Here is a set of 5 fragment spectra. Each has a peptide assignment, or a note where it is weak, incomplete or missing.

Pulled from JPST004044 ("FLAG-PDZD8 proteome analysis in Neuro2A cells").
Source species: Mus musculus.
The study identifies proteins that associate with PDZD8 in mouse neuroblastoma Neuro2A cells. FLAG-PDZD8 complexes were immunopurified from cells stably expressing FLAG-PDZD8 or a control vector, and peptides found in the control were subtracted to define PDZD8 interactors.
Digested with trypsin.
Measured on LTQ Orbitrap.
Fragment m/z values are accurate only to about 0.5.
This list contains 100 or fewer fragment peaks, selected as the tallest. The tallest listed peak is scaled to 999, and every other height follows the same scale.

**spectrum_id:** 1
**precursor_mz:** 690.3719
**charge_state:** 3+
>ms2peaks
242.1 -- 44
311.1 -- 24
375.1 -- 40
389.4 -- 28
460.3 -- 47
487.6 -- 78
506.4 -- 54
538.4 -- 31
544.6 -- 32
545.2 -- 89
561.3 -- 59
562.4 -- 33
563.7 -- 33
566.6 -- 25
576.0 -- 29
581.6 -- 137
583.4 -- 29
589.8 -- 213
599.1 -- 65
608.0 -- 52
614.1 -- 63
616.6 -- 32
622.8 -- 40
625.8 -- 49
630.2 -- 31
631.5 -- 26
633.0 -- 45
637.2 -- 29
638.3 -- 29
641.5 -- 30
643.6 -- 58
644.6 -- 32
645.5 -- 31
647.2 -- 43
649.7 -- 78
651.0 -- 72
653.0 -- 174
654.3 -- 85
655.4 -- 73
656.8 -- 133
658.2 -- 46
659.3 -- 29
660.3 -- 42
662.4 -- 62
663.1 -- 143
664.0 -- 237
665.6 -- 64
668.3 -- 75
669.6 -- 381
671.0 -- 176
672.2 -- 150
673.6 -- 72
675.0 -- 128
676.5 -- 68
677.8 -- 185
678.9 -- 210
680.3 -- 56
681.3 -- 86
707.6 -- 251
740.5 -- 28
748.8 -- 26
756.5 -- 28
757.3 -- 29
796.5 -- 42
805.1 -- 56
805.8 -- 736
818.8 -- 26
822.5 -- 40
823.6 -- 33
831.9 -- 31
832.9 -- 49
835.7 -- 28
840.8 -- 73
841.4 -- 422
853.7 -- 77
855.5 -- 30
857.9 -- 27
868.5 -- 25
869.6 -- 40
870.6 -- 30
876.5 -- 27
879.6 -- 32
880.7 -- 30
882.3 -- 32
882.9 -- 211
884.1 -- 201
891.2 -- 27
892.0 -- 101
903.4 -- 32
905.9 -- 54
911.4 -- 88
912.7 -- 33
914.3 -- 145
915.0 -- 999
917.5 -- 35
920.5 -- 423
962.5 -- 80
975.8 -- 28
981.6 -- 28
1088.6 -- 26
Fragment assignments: 1088.6 y10 | 545.2 y10^2 | 707.6 y13^2 +PLD | 805.8 y15^2 +PV | 841.4 y16^2 +A | 915.0 y17^2 +M[+15.9949] | 653.0 y18^3 +K | 460.3 b4 | 981.6 b9 | 911.4 b17^2
Leading candidate: LKM[+15.9949]APVPLDDSNRPASLTK
Estimated confidence: 0.90
Elemental formula: C89H153N25O29S; Precursor error: -2.3 ppm; Intensity explained: 31%; Bonds covered: 7 of 18; Protein match: Bcl-2-associated transcription factor 1 (Bclaf1, Q8K019)

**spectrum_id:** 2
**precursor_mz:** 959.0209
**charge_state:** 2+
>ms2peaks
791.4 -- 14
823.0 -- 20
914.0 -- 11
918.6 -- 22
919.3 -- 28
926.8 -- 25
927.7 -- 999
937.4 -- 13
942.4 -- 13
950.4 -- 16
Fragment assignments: nothing assigned
Leading candidate: SGERLQALTLLM[+15.9949]IHYR
Estimated confidence: 0.60

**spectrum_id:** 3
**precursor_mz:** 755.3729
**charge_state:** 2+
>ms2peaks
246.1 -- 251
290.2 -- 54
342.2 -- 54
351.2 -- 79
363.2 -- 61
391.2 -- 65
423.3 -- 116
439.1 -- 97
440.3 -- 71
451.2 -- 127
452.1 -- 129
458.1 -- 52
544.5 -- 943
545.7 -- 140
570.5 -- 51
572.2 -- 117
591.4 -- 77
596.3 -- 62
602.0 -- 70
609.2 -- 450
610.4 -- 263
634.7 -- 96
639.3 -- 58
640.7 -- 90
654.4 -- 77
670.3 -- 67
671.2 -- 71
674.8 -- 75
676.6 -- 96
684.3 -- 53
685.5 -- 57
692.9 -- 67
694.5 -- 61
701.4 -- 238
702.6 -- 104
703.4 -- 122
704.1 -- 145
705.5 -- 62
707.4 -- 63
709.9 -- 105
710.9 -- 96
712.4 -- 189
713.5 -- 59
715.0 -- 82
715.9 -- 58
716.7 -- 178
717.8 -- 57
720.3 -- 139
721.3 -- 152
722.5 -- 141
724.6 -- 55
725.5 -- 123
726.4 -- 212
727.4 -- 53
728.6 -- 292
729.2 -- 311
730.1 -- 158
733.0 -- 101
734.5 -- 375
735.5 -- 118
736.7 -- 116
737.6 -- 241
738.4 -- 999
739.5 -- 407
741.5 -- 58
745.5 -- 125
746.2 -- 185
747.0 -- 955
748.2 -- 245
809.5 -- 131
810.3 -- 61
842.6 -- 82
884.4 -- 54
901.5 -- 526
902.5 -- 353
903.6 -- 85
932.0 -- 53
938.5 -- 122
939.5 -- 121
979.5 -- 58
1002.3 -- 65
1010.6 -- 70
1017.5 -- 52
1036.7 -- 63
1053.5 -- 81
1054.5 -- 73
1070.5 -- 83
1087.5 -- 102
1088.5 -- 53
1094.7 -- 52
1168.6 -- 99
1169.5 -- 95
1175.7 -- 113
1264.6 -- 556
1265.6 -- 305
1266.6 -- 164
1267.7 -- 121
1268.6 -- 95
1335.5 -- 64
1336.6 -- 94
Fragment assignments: 246.1 y2 +AR | 701.4 y6 | 901.5 y8 +AE | 451.2 y8^2 | 1087.5 y10 +AD | 544.5 y10^2 | 602.0 y11^2 +D | 670.3 y12^2 +H | 423.3 b4 | 609.2 b6 +AD | 809.5 b8 +AE | 1264.6 b12 | 1335.5 b13 +A | 684.3 y6-17 | 884.4 y8-17 | 290.2 b3-18 | 591.4 b6-18 | 746.2 parent-18^2 | 702.6 y6 13C | 810.3 b8 13C | 902.5 y8 13C | 1088.5 y10 13C | 1265.6 b12 13C
Leading candidate: GIHDADAEARVEAR
Estimated confidence: 0.99
Elemental formula: C61H100N22O23; Precursor error: -1.3 ppm; Intensity explained: 32%; Bonds covered: 7 of 13; Protein match: CLIP-associating protein 2 (Clasp2, Q8BRT1)

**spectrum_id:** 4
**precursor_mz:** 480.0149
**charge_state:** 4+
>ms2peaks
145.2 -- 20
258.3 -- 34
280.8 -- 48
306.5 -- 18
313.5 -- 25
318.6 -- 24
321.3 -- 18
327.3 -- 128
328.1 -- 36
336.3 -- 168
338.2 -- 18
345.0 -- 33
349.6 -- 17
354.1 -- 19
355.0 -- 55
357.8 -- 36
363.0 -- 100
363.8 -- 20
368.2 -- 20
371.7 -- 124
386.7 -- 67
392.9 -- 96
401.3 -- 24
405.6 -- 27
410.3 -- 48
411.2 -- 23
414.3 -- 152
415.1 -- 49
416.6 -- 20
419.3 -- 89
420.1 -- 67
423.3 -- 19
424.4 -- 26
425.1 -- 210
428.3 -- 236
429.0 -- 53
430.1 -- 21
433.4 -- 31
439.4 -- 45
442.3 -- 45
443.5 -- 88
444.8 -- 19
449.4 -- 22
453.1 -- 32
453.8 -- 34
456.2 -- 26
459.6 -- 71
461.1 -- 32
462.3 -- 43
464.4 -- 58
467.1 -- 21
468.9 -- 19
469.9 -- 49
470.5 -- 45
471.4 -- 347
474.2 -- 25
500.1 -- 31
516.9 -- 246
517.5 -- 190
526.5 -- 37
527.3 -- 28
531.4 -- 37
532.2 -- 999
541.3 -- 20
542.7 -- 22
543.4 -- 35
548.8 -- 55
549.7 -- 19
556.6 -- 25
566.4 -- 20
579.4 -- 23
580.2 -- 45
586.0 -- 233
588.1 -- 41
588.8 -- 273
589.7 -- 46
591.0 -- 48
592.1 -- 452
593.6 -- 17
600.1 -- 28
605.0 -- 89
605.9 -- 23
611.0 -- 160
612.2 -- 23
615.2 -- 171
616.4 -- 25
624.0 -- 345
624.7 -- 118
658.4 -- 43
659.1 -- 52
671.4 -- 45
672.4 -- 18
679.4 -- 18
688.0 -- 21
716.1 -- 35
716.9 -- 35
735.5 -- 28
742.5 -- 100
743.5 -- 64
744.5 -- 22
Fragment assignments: 532.2 y8^2 | 588.8 y9^2 +L | 392.9 y9^3 | 624.0 y10^2 +A | 611.0 y15^3 | 145.2 b2 +SG | 671.4 b6 | 336.3 b6^2 | 742.5 b7 +A | 371.7 b7^2 | 428.3 b8^2 +L | 592.1 b11^2 +TLL | 419.3 b8-18^2 | 672.4 b6 13C
Leading candidate: SGERLQALTLLM[+15.9949]IHYR
Estimated confidence: 0.99
Elemental formula: C84H141N25O24S; Precursor error: +0.2 ppm; Intensity explained: 41%; Bonds covered: 6 of 15; Protein match: PDZ domain-containing protein 8 (Pdzd8, B9EJ80)

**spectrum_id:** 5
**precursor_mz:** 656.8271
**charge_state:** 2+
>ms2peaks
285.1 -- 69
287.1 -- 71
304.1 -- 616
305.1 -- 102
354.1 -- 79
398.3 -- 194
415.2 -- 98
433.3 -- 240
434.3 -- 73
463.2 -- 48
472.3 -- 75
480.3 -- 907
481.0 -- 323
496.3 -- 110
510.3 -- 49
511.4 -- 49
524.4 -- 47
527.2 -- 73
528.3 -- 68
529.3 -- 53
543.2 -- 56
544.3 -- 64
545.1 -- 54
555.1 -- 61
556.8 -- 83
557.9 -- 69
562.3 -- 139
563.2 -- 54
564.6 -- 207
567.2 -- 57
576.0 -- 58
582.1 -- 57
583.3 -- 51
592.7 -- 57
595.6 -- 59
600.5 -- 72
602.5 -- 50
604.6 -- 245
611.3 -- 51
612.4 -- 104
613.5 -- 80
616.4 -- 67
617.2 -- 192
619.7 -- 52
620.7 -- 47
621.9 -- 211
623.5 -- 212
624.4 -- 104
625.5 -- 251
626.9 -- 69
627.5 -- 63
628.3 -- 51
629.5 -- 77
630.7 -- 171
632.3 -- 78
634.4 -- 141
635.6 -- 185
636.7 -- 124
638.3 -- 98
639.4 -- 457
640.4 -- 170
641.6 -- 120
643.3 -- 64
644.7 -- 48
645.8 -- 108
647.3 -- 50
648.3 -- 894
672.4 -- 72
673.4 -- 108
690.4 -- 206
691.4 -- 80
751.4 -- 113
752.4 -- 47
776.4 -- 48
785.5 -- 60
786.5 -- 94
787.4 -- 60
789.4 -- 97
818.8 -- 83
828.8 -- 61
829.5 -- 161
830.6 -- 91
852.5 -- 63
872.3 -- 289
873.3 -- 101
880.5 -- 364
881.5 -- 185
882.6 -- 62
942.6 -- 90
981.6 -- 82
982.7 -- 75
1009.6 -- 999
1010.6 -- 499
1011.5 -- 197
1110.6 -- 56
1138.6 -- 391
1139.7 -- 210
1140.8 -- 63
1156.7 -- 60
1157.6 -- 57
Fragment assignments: 304.1 y2 +ER | 433.3 y3 +E | 562.3 y4 +E | 690.4 y5 +Q | 480.3 y7^2 +LR | 354.1 b3 +[-17.0265]-QLE | 623.5 b5 +LR | 751.4 b6 +Q | 880.5 b7 +E | 1009.6 b8 +E | 1138.6 b9 +E | 415.2 y3-18 | 544.3 y4-18 | 672.4 y5-18 | 942.6 y7-17 | 852.5 a7 | 981.6 a8 | 1110.6 a9 | 648.3 parent-18^2 | 434.3 y3 13C | 563.2 y4 13C | 624.4 b5 13C | 691.4 y5 13C | 752.4 b6 13C | 881.5 b7 13C | 1010.6 b8 13C | 1139.7 b9 13C
Leading candidate: [-17.0265]-QLELRQEEER
Estimated confidence: 0.85
Elemental formula: C54H89N17O21; Precursor error: -1.7 ppm; Intensity explained: 48%; Bonds covered: 6 of 9; Protein match: Non-POU domain-containing octamer-binding protein (Nono, Q99K48)